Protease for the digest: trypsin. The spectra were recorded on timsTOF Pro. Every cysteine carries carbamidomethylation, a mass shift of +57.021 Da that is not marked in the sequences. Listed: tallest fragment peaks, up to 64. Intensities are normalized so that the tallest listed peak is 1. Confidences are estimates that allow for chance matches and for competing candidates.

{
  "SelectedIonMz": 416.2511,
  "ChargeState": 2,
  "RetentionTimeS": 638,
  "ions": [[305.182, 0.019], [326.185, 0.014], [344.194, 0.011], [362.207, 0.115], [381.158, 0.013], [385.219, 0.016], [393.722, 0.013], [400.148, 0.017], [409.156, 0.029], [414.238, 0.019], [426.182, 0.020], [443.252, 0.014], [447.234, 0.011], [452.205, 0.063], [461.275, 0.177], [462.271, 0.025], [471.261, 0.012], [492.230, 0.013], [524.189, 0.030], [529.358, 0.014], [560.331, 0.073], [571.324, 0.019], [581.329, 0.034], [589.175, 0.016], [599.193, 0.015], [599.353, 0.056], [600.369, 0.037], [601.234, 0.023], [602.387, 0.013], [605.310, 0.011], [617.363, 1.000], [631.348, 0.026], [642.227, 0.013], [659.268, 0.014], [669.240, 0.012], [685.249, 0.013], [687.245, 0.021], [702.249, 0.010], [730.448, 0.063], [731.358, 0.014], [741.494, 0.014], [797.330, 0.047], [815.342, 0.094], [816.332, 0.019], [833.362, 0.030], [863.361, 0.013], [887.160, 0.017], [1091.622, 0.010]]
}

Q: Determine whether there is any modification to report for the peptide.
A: No reportable modification.

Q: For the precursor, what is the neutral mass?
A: Subtract 1.00728 from the m/z and multiply the result by 2: 830.488 Da.

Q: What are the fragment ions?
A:
305.182	y3 +TGK
362.207	y4 +G
461.275	y5 +V
560.331	y6 +V
617.363	y7 +G
730.448	y8 +I
344.194	y4-H2O
599.353	y7-H2O

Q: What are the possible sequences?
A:
1) TIGVVGTGK, very high, 99%